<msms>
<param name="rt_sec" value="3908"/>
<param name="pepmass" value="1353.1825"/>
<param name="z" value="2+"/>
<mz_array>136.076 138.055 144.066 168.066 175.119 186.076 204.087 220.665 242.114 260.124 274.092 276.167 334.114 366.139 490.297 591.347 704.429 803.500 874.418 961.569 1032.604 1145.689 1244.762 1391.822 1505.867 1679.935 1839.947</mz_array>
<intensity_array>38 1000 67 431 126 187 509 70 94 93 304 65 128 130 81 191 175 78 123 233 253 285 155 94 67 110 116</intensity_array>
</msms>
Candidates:
1) TGTLESNYC[+57.0215]SSNFVLAGTVITTITR (99%)
Mods: carbamidomethylation on C9
Formula: C116H189N31O41S
Error: +4.7 ppm
Protein match: Procollagen C-endopeptidase enhancer 2 (PCOLCE2, A0A9L0S491)
Position in protein: 303-327
Neutral mass: 2704.350 Da
Residues the ladder does not order: T1-T3, L4-Y8, G17-T18, T22-I23
Assigned peaks: 1145.69 -> y_11 | 1032.60 -> y_10 | 961.57 -> y_9 | 591.35 -> y_5 | 704.43 -> y_6 | 1244.76 -> y_12 | 175.12 -> y_1 | 1839.95 -> y_17 | 1679.94 -> y_16 | 242.11 -> b_3-H2O | 1391.82 -> y_13 | 260.12 -> b_3 | 490.30 -> y_4 | 803.50 -> y_7 | 1505.87 -> y_14 | 276.17 -> y_2 | 136.08 -> Imm-Y

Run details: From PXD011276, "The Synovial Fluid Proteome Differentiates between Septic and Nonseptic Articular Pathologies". Origin (species): Equus caballus. Sample details: material: synovial fluid; health: healthy; collection: post mortem, abattoir; extract: ProteoMiner low-abundance protein enrichment, on-bead tryptic digest. The proteins underwent trypsin digestion. MS/MS acquired on Q Exactive.